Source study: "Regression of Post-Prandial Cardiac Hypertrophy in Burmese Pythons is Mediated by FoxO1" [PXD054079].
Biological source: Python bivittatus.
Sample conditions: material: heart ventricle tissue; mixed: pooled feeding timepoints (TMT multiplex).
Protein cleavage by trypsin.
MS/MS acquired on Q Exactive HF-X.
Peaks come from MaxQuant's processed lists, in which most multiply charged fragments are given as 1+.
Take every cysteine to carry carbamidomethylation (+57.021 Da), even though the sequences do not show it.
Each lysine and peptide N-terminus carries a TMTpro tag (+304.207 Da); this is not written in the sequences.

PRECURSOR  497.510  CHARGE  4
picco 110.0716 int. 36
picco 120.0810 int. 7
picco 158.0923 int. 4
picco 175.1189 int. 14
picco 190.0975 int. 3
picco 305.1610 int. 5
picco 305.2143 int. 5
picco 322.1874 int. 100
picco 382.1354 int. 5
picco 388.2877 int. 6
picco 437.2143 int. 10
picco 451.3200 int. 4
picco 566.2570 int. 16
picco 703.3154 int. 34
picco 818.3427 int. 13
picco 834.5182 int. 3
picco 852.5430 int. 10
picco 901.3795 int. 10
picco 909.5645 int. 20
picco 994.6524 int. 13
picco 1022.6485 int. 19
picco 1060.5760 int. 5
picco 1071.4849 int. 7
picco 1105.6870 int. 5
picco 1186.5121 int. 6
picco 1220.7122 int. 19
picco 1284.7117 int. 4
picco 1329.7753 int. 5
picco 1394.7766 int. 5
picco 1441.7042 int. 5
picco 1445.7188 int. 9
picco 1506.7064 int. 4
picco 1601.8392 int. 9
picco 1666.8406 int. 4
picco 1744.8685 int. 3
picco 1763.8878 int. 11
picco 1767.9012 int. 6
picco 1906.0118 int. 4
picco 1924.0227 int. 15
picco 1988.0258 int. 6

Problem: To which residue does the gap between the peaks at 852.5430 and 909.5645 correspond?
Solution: Spacing 57.0215 -> glycine (G), residue mass 57.0215.

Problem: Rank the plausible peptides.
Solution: KN[Deamidated]GLM[Oxidation]DHEDFR
Match probability: 0.99

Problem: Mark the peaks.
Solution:
m/z 322.1874: y2
m/z 110.0716: imm(H)
m/z 703.3154: y5
m/z 909.5645: b3
m/z 1220.7122: b6-CH4SO
m/z 1022.6485: b4
m/z 566.2570: y4
m/z 175.1189: y1
m/z 818.3427: y6
m/z 994.6524: a4
m/z 901.3795: y7-CH4SO
m/z 852.5430: b2
m/z 437.2143: y3
m/z 1601.8392: b9-CH4SO
m/z 1071.4849: y9-CH4SO
m/z 120.0810: imm(F)
m/z 1186.5121: y10-CH4SO
m/z 305.1610: y2-NH3
m/z 305.2143: cleaved tag
m/z 382.1354: internal-DHE
m/z 1105.6870: b5-CH4SO
m/z 158.0923: y1-NH3
m/z 1284.7117: b6

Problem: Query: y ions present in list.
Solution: y1, y2, y3, y4, y5 and y6.

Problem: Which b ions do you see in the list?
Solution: b2, b3, b4 and b6.

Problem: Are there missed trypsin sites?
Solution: 1 found, after K1.

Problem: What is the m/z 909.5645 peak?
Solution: m/z 909.5645, ion b3, the first 3 residues (KNG), charge 1+.